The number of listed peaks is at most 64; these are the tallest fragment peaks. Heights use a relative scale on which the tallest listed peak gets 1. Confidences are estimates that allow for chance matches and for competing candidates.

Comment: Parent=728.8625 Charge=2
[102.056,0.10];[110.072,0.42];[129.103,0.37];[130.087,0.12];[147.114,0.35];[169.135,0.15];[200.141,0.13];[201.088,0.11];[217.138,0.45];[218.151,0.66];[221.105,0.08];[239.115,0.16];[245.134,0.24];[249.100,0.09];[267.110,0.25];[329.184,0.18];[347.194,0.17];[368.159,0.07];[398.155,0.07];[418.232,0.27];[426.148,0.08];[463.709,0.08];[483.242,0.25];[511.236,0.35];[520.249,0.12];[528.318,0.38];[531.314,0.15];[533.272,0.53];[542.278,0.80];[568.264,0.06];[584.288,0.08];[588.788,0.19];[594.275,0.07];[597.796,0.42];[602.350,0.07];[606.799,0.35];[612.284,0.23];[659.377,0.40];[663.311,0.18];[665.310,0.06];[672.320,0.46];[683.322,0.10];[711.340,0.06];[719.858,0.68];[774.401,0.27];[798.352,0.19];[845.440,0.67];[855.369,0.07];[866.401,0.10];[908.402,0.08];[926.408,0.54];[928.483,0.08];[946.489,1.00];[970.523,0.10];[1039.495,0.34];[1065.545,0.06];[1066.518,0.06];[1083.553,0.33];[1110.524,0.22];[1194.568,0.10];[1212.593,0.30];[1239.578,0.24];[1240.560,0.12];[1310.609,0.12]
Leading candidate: IMEHTADGALAEAK
Conf.: secure, 99%
Next best: none
PTMs: none | Elemental formula: C61H101N17O22S | Calculated mass: 1455.7028 Da | Mass error: +5.3 ppm | Share of listed intensity explained: 91% | Cleavages seen: 13 of 13 | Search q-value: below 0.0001 | Order taken from the database: none
Labelled peaks: imm E = 102.056 | imm H = 110.072 | y1-H2O = 129.103 | y1-NH3 = 130.087 | y1 = 147.114 | y2-H2O = 200.141 | internal AE = 201.088 | a2 = 217.138 | y2 = 218.151 | internal HT-H2O = 221.105 | internal HT = 239.115 | b2 = 245.134 | internal EH-H2O = 249.100 | internal EH = 267.110 | y3-H2O = 329.184 | y3 = 347.194 | internal EHT = 368.159 | y4 = 418.232 | b9(2+) = 463.709 | a4 = 483.242 | b4 = 511.236 | b10(2+) = 520.249 | y5 = 531.314 | y11-H2O(2+) = 533.272 | y11(2+) = 542.278 | a5 = 584.288 | b5-H2O = 594.275 | y12-H2O(2+) = 597.796 | y6 = 602.350 | y12(2+) = 606.799 | b5 = 612.284 | y7 = 659.377 | y13-H2O(2+) = 663.311 | b6-H2O = 665.310 | y13(2+) = 672.320 | b6 = 683.322 | precursor-H2O(2+) = 719.858 | y8 = 774.401 | b7 = 798.352 | y9 = 845.440 | b8 = 855.369 | b9-H2O = 908.402 | b9 = 926.408 | y10-H2O = 928.483 | y10 = 946.489 | b10 = 1039.495 | y11-H2O = 1065.545 | y11-NH3 = 1066.518 | y11 = 1083.553 | b11 = 1110.524 | y12 = 1212.593 | b12 = 1239.578 | b13 = 1310.609

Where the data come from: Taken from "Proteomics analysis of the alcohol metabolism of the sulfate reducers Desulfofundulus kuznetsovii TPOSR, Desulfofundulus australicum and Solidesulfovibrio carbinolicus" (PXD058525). Sample details: material: cells; genotype: wild type; treatment: electron donor: methanol; dose: 20 mM; medium: sulfate basal medium with cobalt and vitamin B12; time: mid-exponential phase. Protease used: trypsin. Fragmentation by HCD; spectra measured on Orbitrap Exploris 480.